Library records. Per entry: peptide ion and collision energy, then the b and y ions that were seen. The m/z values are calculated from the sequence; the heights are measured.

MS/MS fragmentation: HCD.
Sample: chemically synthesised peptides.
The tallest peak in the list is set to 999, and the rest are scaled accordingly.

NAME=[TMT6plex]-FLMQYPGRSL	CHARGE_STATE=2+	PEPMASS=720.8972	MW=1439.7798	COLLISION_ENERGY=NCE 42
377.239|999 = b1
749.422|989 = b4
490.323|859 = b2
621.363|859 = b3
529.309|460 = y5
951.472|360 = y8
912.485|310 = b5
1064.556|260 = y9
692.373|230 = y6
219.134|130 = y2
820.431|110 = y7
611.834|100 = b8^2+
132.102|60 = y1
375.235|50 = y3
1066.559|50 = b7
655.350|30 = b9^2+

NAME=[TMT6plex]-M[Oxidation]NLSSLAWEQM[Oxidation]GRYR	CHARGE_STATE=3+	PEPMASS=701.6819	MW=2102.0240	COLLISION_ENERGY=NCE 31
962.518|999 = b7
175.119|749 = y1
413.703|624 = y6^2+
778.397|624 = b5
891.481|500 = b6
863.920|375 = y14^2+
338.182|250 = y2
1277.640|250 = b9
604.333|187 = b3
691.365|187 = b4
883.432|187 = b13^2+
1148.597|187 = b8
276.156|125 = y4^2+
377.206|125 = b1
491.249|125 = b2
606.783|125 = y9^2+
706.841|125 = y11^2+
806.899|125 = y13^2+
826.399|125 = y6
964.963|125 = b14^2+
551.305|62 = y4
571.264|62 = y8^2+
663.325|62 = y10^2+
698.340|62 = y5
750.357|62 = y12^2+
955.441|62 = y7

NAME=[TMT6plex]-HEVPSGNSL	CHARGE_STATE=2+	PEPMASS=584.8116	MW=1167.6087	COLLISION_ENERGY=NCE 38
595.340|999 = b3
496.272|759 = b2
367.229|160 = b1
219.134|150 = y2
836.446|100 = b6
574.283|90 = y6
950.489|70 = b7
132.102|60 = y1
779.425|60 = b5
475.748|30 = b7^2+
346.700|20 = b4^2+
390.216|20 = b5^2+
519.264|20 = b8^2+
692.393|20 = b4
110.071|10 = H immonium
418.727|10 = b6^2+

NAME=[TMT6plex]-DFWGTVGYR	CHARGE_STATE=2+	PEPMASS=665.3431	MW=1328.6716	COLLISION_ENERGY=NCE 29
175.119|999 = y1
345.197|989 = b1
985.489|639 = y8
935.482|589 = b6
992.504|589 = b7
836.414|450 = b5
492.266|440 = b2
838.421|350 = y7
1155.567|340 = b8
652.341|330 = y6
735.366|330 = b4
678.345|310 = b3
395.204|210 = y3

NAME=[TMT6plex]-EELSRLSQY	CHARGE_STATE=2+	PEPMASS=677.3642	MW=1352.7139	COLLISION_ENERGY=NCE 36
488.255|999 = b2
601.339|999 = b3
422.740|699 = b5^2+
586.827|699 = b8^2+
359.213|599 = b1
995.516|599 = y8
866.473|566 = y7
688.371|533 = b4
522.798|333 = b7^2+
182.081|233 = y1
753.389|233 = y6
310.140|166 = y2
397.172|100 = y3
479.282|100 = b6^2+
666.357|100 = y5
1044.589|67 = b7
844.473|33 = b5
957.557|33 = b6

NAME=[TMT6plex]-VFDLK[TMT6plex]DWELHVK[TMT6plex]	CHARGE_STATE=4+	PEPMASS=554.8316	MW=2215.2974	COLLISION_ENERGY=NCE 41
475.344|999 = y2
588.855|979 = b6^2+
376.276|829 = y1
746.416|649 = b8^2+
306.705|350 = y3^2+
591.334|330 = b3
612.403|300 = y3
681.895|300 = b7^2+
531.342|160 = b5^2+
329.239|140 = b1
802.958|130 = b9^2+
725.487|70 = y4
363.247|50 = y4^2+
704.418|40 = b4
520.808|20 = y6^2+
854.530|20 = y5
581.327|10 = b10^3+

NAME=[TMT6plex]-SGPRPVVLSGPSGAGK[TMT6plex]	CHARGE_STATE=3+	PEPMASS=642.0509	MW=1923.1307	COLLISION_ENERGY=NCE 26
373.224|999 = y6^2+
590.356|799 = b10^2+
746.428|749 = b14^2+
682.398|719 = b12^2+
433.297|689 = y2
561.356|599 = y4
518.329|529 = b8^2+
401.735|470 = y7^2+
504.334|400 = y3
561.845|400 = b9^2+
710.909|400 = b13^2+
745.441|400 = y6
648.388|360 = y5
1179.705|360 = b10
889.494|310 = y8
802.462|300 = y7
1122.683|260 = b9
445.251|210 = y8^2+
1035.651|210 = b8
804.475|190 = y15^2+
314.192|180 = b4^2+
627.378|150 = b4
774.938|140 = b15^2+
461.787|130 = b7^2+
376.276|120 = y1
775.964|120 = y14^2+
649.388|110 = y12^2+
374.224|90 = b2
501.793|80 = y9^2+
1002.578|80 = y9
922.567|70 = b7
317.202|60 = b1
412.253|60 = b6^2+
1297.768|60 = y12

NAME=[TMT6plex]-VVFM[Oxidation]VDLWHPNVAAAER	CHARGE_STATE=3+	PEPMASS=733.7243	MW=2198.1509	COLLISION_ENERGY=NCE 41
827.437|999 = y8
575.375|300 = b3
428.307|260 = b2
329.239|220 = b1
175.119|210 = y1
936.506|210 = b6
964.496|140 = y9
730.384|120 = y7
722.411|110 = b4
517.273|100 = y5
616.341|80 = y6
1049.590|80 = b7
446.236|60 = y4
1150.575|40 = y10
375.199|30 = y3
414.222|30 = y8^2+
482.752|30 = y9^2+
821.479|30 = b5
304.162|20 = y2
1263.659|20 = y11
1235.670|10 = b8
1378.686|10 = y12